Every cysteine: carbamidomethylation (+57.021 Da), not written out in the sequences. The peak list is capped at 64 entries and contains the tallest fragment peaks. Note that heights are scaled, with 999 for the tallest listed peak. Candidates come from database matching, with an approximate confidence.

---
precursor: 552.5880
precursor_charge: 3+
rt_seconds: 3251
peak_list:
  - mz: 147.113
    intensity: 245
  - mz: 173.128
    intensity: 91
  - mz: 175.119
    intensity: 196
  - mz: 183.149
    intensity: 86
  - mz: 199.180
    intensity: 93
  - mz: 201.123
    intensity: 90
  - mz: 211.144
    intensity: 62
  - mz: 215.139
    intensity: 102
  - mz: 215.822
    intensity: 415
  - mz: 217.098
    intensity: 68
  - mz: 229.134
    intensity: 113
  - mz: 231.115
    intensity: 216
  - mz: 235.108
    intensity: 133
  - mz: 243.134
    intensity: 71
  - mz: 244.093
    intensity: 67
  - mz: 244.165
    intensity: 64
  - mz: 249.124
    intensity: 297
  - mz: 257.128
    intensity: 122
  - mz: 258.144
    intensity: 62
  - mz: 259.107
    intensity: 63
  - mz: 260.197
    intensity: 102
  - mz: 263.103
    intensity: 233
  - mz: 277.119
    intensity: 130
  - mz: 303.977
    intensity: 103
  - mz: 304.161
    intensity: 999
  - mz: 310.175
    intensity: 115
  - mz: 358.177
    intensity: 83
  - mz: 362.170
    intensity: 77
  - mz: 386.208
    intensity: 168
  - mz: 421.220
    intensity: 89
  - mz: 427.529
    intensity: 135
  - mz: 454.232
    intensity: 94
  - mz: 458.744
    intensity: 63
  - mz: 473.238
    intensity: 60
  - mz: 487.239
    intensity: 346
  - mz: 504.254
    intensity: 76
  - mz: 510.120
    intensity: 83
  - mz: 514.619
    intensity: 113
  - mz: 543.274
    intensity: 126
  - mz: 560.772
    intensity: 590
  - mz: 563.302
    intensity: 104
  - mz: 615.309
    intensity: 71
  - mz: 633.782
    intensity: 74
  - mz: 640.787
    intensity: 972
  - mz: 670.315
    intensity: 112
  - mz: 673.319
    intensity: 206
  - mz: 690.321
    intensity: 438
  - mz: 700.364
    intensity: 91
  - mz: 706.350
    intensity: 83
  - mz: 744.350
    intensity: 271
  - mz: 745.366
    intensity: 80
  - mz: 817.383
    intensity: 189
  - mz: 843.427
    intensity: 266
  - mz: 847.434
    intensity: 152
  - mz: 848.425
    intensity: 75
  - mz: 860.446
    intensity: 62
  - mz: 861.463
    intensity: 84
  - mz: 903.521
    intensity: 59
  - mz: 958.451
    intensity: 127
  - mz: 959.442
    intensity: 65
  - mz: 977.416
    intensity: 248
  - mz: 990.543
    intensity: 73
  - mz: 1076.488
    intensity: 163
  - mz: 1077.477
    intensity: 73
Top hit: EFVCFSDRPVDER
Est. probability: 0.99
Formula: C71H106N20O24S
Mass error: +0.7 ppm
Source protein: Nesprin-2 (SYNE2, F1MF78)
Organism: Bos taurus
Residues the ladder does not order: E1-F2, S6-D7, P9-D11
Fragment annotation:
y1	175.119
int FS-H2O	217.098
int FS	235.108
a2	249.124
b2-H2O	259.107
b2	277.119
y2	304.161
b3-H2O	358.177
y6^2	386.208
y10^3	427.529
y8^2	487.239
y9^2	560.772
y5	615.309
y10^2	640.787
y11^2	690.321
Likely co-fragmented peptide: FDVAAEYYK (2+, m/z 553.26): y1 147.113, b2 263.103, y2 310.175, b3 362.170, y3 473.238, y5 673.319, y7 843.427, y8 958.451

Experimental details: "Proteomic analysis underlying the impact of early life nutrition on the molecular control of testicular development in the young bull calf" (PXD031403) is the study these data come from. Taxonomy: Bos taurus. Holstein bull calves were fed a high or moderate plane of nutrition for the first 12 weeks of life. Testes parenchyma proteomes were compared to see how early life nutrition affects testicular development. Sample details: material: testes parenchyma. Proteolytic enzyme: trypsin. The mass spectrometer used was Q Exactive, with HCD as the fragmentation method.